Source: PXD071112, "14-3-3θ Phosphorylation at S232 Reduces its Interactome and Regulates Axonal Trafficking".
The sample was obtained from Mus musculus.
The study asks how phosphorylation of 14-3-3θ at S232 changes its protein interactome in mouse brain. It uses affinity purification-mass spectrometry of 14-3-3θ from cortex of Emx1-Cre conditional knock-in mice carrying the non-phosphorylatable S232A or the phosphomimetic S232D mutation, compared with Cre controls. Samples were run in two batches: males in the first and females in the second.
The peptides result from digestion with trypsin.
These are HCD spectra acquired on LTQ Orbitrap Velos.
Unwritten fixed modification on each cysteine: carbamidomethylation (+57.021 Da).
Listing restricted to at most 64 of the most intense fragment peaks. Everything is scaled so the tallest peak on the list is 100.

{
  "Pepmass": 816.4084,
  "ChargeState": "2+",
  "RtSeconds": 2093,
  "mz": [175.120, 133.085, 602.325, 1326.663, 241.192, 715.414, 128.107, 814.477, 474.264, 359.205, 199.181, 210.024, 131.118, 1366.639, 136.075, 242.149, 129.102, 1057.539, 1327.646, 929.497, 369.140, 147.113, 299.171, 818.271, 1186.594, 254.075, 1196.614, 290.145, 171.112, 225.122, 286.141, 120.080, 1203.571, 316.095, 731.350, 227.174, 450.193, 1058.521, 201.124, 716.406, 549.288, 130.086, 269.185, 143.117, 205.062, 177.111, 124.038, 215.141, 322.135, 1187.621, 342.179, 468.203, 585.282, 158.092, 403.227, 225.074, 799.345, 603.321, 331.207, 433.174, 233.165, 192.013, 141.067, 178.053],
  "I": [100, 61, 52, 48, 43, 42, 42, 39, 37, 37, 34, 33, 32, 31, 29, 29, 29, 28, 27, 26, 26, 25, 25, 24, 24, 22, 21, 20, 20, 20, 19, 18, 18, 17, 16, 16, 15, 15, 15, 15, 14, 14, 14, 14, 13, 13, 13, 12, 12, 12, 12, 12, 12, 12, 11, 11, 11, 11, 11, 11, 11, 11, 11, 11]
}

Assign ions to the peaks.
158.092 (y1-NH3), 175.120 (y1), 225.122 (b2-NH3), 242.149 (b2), 290.145 (y2), 299.171 (b3), 403.227 (y3), 474.264 (y4), 585.282 (y10-NH3 2+), 602.325 (y5), 715.414 (y6), 814.477 (y7), 929.497 (y8), 1186.594 (y10), 1326.663 (y12-CH4SO)

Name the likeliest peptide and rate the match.
LQGM[+15.9949]EQDVLQAIDR
Confidence: 0.99

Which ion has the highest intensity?
Peak m/z 175.120 -> y1: the last residue (R), charge 1+.

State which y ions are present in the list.
y1, y2, y3, y4, y5, y6, y7, y8 and y10.

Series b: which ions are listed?
b2 and b3.

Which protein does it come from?
NCK-interacting protein with SH3 domain (Nckipsd, Q9ESJ4), residues 56 to 69.